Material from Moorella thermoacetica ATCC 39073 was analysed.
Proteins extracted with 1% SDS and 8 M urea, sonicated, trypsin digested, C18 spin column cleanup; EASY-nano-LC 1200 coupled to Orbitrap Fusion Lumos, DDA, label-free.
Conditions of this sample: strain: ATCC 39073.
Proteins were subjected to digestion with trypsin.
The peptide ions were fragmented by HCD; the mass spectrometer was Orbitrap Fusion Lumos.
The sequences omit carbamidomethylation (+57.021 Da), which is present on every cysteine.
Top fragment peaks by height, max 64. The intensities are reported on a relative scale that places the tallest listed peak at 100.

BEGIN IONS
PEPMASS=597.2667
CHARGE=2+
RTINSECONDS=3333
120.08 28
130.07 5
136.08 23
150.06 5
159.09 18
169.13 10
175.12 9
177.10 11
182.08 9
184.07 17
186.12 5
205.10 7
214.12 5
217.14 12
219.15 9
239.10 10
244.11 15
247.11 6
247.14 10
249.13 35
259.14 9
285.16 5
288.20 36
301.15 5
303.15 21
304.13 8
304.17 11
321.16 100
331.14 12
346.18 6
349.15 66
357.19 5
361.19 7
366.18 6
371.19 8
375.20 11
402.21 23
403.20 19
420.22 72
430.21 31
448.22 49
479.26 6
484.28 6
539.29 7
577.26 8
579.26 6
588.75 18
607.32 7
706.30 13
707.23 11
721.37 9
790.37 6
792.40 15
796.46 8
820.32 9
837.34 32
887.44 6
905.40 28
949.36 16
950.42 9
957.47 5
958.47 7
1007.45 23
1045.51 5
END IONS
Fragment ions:
mz,ion
175.12,y1
448.22,y4
577.26,y5
706.30,y6
837.34,y7
950.42,y8
1007.45,y9
244.11,b2
357.19,b3
430.21,y4-H2O
820.32,y7-NH3
588.75,prec-NH3++
159.09,W immonium
Suggested sequence: WGIMEEEGSR
Chance of being right: 99%
Competing matches: n/a
PTMs: none
Chemical formula: C50H76N14O18S
Calculated monoisotopic mass: 1192.5183 Da
Precursor mass error: +0.5 ppm
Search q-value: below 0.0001
Source protein: Binding-protein-dependent transport systems inner membrane component (Moth_1974, Q2RH17)
Species: Moorella thermoacetica
Measured neutral mass: 1192.519 Da
Residues the ladder does not order: E7-S9